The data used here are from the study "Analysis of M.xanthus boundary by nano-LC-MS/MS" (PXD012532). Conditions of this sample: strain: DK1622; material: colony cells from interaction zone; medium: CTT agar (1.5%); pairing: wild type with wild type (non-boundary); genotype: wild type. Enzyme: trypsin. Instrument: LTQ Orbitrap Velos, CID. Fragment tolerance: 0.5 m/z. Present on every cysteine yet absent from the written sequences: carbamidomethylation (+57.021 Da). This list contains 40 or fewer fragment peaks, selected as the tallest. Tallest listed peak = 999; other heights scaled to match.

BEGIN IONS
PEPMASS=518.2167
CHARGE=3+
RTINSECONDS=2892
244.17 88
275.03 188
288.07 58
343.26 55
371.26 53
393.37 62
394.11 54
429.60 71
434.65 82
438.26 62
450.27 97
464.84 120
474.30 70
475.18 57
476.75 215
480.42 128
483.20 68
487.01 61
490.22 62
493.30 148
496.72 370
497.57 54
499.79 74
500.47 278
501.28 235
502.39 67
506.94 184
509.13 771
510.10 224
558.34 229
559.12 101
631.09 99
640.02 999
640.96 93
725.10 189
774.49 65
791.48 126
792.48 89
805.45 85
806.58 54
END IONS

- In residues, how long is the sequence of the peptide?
  Residues: 12.

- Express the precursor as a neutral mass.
  It comes to 1551.628 Da, via (m/z − 1.00728) × 3.

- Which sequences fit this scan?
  {"NCYDTLTHDEER": "99%"}

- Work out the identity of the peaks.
  275.03 b2 | 343.26 y5++ | 434.65 b7++ | 438.26 b3 | 450.27 y7++ | 480.42 y11+++ | 558.34 y9++ | 640.02 y10++